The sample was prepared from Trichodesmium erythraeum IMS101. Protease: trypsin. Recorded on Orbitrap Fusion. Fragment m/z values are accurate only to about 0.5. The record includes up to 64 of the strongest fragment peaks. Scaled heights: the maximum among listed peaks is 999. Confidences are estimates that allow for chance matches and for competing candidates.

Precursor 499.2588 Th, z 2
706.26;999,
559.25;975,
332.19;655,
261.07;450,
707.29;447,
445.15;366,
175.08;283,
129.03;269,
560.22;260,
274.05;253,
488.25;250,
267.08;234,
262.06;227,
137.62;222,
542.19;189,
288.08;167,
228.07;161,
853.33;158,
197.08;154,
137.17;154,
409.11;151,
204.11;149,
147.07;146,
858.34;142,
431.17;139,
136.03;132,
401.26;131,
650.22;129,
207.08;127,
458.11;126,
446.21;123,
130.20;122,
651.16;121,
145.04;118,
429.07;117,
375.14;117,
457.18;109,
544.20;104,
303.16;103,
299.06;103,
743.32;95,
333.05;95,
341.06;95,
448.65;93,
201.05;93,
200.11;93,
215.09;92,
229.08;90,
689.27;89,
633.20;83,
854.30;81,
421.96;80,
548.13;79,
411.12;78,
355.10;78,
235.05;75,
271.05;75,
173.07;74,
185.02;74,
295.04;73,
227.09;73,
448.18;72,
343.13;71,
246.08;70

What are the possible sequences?
#1 GSFFNLAGGK (0.99)

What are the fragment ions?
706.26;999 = y7,
559.25;975 = y6,
332.19;655 = y4,
261.07;450 = y3,
707.29;447 = y7 isotope,
445.15;366 = y5,
175.08;283 = ?,
129.03;269 = y1-H2O,
560.22;260 = y6 isotope,
274.05;253 = b3-H2O,
488.25;250 = ?,
267.08;234 = ?,
262.06;227 = ?,
137.62;222 = ?,
542.19;189 = y6-NH3,
288.08;167 = ?,
228.07;161 = ?,
853.33;158 = y8,
197.08;154 = ?,
137.17;154 = ?,
409.11;151 = ?,
204.11;149 = y2,
147.07;146 = y1,
858.34;142 = ?,
431.17;139 = ?,
136.03;132 = ?,
401.26;131 = ?,
650.22;129 = ?,
207.08;127 = ?,
458.11;126 = ?,
446.21;123 = y5 isotope,
130.20;122 = ?,
651.16;121 = ?,
145.04;118 = b2,
429.07;117 = ?,
375.14;117 = ?,
457.18;109 = ?,
544.20;104 = ?,
303.16;103 = ?,
299.06;103 = ?,
743.32;95 = ?,
333.05;95 = ?,
341.06;95 = ?,
448.65;93 = ?,
201.05;93 = ?,
200.11;93 = ?,
215.09;92 = ?,
229.08;90 = ?,
689.27;89 = y7-NH3,
633.20;83 = ?,
854.30;81 = y8 isotope,
421.96;80 = ?,
548.13;79 = ?,
411.12;78 = a4,
355.10;78 = ?,
235.05;75 = ?,
271.05;75 = ?,
173.07;74 = ?,
185.02;74 = ?,
295.04;73 = ?,
227.09;73 = ?,
448.18;72 = ?,
343.13;71 = ?,
246.08;70 = ?

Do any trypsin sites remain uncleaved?
None.

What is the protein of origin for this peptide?
AhpC/TSA antioxidant enzyme (Tery_4161, Q10X57), residues 173 to 182.

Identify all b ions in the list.
b2.

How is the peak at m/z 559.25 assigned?
The ion at m/z 559.25 is y6, corresponding to the last 6 residues (NLAGGK), charge 1+.